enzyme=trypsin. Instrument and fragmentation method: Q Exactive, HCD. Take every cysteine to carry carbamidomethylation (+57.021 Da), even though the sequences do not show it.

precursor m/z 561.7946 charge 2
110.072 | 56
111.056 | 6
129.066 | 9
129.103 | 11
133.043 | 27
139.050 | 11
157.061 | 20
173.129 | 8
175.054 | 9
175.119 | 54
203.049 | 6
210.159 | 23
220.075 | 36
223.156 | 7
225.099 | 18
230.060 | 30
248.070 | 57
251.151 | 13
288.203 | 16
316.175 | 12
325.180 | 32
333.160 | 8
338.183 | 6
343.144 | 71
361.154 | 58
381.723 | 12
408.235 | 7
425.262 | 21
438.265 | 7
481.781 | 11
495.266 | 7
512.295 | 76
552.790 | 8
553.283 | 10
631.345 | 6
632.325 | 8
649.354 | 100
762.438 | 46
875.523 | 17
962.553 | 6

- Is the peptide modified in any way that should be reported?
  Nope.

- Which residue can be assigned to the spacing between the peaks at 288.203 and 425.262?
  Between the peaks lies a gap of 137.059, matching histidine (H), for which the residue mass is 137.059.

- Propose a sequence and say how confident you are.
  CSLLHSHIR (near certain)

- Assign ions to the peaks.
  649.354 y5 | 512.295 y4 | 343.144 b3-H2O | 361.154 b3 | 248.070 b2 | 110.072 immonium H | 175.119 y1 | 762.438 y6 | 220.075 a2 | 325.180 y5++ | 230.060 b2-H2O | 133.043 a1 | 425.262 y3 | 225.099 internal-HS | 875.523 y7 | 288.203 y2 | 251.151 internal-LH | 316.175 y5-H2O++ | 381.723 y6++ | 481.781 y8++ | 553.283 p-NH3++ | 333.160 a3 | 552.790 p-H2O++ | 632.325 y5-NH3 | 223.156 internal-LH-CO | 495.266 y4-NH3 | 408.235 y3-NH3 | 438.265 y7++ | 631.345 y5-H2O | 338.183 internal-LHS | 962.553 y8

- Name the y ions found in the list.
  y1, y2, y3, y4, y5, y6, y7 and y8.

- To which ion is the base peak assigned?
  m/z 649.354 = y5; the last 5 residues (HSHIR), charge 1+.

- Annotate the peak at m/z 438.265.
  The peak at m/z 438.265 is the ion y7++, which here means the last 7 residues (LLHSHIR), charge 2+.